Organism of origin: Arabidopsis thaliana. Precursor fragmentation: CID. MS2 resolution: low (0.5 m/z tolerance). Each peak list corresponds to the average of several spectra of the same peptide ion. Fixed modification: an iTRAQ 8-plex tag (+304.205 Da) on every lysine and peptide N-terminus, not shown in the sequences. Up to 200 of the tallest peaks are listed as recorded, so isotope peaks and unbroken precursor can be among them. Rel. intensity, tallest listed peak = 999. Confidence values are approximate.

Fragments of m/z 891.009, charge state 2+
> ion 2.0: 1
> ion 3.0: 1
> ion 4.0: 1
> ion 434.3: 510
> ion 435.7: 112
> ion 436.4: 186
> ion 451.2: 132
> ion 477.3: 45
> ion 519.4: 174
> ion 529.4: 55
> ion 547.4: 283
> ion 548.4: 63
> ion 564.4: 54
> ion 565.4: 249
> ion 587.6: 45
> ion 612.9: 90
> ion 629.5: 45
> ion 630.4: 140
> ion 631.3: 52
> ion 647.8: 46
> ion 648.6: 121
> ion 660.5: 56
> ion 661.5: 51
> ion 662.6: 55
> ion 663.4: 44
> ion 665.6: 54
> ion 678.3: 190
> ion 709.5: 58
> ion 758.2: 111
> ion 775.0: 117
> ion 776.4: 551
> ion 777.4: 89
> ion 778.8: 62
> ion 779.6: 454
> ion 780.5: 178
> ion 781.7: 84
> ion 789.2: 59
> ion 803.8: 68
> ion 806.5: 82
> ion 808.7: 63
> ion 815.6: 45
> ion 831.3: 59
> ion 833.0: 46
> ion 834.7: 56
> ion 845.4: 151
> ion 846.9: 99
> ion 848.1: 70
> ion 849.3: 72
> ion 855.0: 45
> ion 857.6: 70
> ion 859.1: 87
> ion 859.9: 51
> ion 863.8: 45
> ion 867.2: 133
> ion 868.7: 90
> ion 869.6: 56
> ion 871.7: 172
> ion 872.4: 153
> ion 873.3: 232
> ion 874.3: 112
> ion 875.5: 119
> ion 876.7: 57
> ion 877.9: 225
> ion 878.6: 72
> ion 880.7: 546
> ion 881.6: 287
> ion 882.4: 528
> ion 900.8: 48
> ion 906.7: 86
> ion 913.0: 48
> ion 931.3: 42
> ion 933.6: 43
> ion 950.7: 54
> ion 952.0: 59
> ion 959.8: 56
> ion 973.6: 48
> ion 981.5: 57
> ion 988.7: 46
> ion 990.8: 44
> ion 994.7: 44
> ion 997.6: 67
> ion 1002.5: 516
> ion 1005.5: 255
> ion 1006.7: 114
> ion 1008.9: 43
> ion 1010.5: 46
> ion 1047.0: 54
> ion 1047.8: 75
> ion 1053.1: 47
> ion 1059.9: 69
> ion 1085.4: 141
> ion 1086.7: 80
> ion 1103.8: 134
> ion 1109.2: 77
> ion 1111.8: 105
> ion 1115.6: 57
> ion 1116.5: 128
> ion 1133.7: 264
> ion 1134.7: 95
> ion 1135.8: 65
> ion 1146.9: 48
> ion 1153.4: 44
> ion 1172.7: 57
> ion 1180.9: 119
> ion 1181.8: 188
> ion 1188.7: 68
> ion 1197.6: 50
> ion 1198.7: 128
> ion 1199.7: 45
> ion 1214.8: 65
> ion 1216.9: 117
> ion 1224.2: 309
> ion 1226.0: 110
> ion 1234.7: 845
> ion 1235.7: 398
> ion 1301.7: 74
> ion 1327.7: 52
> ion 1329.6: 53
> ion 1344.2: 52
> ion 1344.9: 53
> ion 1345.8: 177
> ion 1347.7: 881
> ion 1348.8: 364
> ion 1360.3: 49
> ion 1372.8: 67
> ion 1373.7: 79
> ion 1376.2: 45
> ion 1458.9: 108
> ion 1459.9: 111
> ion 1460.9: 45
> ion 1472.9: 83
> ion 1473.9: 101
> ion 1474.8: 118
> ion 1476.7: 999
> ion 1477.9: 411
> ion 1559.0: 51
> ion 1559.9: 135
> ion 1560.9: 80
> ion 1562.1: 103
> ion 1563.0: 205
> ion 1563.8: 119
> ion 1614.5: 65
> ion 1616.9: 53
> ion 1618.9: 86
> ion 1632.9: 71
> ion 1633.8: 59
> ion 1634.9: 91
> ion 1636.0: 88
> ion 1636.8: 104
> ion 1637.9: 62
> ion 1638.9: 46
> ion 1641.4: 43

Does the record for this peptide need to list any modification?
No, there is none to report.

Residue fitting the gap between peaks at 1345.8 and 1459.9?
Spacing 114.1 -> asparagine (N), residue mass 114.0.

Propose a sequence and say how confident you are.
{"EITQLLTLENFR": 0.99}

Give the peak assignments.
[(434.3, "b1"), (436.4, "y3"), (519.4, "a2"), (529.4, "b2-H2O"), (547.4, "b2"), (548.4, "b2 iso1"), (565.4, "y4"), (630.4, "b3-H2O"), (631.3, "b3-H2O iso1"), (648.6, "b3"), (678.3, "y5"), (776.4, "b4"), (777.4, "b4 iso1"), (779.6, "y6"), (780.5, "y6 iso1"), (871.7, "b5-H2O"), (872.4, "b5-NH3"), (875.5, "y7-NH3"), (876.7, "y7-NH3 iso1"), (882.4, "parent-H2O 2+"), (1002.5, "b6"), (1005.5, "y8"), (1006.7, "y8 iso1"), (1086.7, "b7-NH3"), (1103.8, "b7"), (1115.6, "y9-H2O"), (1133.7, "y9"), (1134.7, "y9 iso1"), (1188.7, "a8"), (1198.7, "b8-H2O"), (1216.9, "b8"), (1234.7, "y10"), (1235.7, "y10 iso1"), (1327.7, "b9-H2O"), (1345.8, "b9"), (1347.7, "y11"), (1348.8, "y11 iso1"), (1459.9, "b10"), (1460.9, "b10 iso1")]

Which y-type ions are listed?
y3, y4, y5, y6, y8, y9, y10 and y11.